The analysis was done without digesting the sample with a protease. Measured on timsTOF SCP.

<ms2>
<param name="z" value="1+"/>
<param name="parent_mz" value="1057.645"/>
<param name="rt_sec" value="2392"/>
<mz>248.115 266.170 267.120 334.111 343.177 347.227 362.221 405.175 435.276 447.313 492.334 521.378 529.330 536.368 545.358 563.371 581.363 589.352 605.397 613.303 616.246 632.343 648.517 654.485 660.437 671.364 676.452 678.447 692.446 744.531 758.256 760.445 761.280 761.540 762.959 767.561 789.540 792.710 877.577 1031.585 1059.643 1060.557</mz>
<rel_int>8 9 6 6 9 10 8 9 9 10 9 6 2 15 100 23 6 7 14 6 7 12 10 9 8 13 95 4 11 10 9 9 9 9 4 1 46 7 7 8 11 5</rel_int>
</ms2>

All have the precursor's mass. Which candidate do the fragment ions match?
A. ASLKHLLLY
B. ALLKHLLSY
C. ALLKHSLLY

ALLKHLLSY, candidate B. Tally of matched b and y ions: 0 for A, 5 for B and 3 for C.

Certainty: near certain
Assigned peaks: y5 = 632.343, y6 = 760.445, b5 = 563.371, b6 = 676.452, b7 = 789.540, b5-H2O = 545.358, a7 = 761.540, int. LLKH = 492.334